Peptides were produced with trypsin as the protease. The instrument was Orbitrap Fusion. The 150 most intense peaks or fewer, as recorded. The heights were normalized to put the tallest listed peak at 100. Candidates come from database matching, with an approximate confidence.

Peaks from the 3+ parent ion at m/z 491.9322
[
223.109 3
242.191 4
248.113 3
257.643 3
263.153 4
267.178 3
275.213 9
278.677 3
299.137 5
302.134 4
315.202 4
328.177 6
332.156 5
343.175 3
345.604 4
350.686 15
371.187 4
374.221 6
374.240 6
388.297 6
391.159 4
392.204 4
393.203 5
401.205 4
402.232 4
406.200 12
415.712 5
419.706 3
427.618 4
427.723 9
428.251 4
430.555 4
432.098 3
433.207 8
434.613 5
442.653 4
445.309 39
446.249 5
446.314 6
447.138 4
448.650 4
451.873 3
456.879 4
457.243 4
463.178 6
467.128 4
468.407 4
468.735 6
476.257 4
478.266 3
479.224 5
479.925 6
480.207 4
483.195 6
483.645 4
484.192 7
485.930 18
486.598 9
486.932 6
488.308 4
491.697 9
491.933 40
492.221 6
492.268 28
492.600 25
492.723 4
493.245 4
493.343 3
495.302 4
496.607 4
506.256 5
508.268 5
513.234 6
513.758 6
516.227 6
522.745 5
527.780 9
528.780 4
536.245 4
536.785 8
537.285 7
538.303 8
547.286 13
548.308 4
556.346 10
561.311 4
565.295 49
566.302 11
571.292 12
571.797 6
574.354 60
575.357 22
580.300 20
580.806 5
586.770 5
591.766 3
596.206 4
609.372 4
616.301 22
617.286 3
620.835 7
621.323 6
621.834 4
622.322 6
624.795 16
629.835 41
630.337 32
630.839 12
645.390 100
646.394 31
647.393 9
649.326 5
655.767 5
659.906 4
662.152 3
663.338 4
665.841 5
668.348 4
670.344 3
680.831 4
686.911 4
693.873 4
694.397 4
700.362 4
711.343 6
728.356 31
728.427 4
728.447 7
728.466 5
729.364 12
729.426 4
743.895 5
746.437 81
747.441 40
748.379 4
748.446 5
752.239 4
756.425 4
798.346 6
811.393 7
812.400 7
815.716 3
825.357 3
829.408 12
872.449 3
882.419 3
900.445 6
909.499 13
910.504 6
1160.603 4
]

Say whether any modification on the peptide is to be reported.
No modification to report.

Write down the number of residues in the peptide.
It has 13 residues.

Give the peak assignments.
445.309 y4+, 574.354 y5+, 645.390 y6+, 746.437 y7+, 909.499 y8+, 536.785 y9++, 580.300 y10++, 629.835 y11++, 315.202 b3+, 402.232 b4+, 565.295 b5+, 728.356 b6+, 829.408 b7+, 900.445 b8+, 556.346 y5-H2O+, 278.677 y5-H2O++, 728.427 y7-H2O+, 446.249 y8-H2O++, 527.780 y9-H2O++, 571.292 y10-H2O++, 620.835 y11-H2O++, 621.323 y11-NH3++, 547.286 b5-H2O+, 811.393 b7-H2O+, 406.200 b7-H2O++, 374.240 a4+, 700.362 a6+, 872.449 a8+, 485.930 precursor-H2O+++, 491.933 precursor+++, 302.134 internal TAE, 428.251 internal EGLK, 478.266 internal KVSY, 513.234 internal VSYY, 446.314 y4+ iso1, 492.268 precursor+++ iso1, 492.600 precursor+++ iso2, 537.285 y9++ iso1, 566.302 b5+ iso1, 571.797 y10-H2O++ iso1, 575.357 y5+ iso1, 580.806 y10++ iso1, 630.337 y11++ iso1, 630.839 y11++ iso2, 646.394 y6+ iso1, 647.393 y6+ iso2, 747.441 y7+ iso1, 748.446 y7+ iso2, 812.400 b7-H2O+ iso1, 910.504 y8+ iso1

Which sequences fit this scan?
SKVSYYTAEGLKK (prob. 90%)

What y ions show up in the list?
y4, y5, y6, y7, y8, y9, y10 and y11.

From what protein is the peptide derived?
Transcription elongation factor GreA (greA, A0A2N9P8C5, Flavobacterium columnare), residues 14 to 26 (other genes whose proteins hold it: 1).

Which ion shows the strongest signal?
mz=645.390; ion=y6+; description=the last 6 residues (AEGLKK), charge 1+

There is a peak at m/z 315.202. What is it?
m/z 315.202 is assigned as b3+, that is, the first 3 residues (SKV), charge 1+.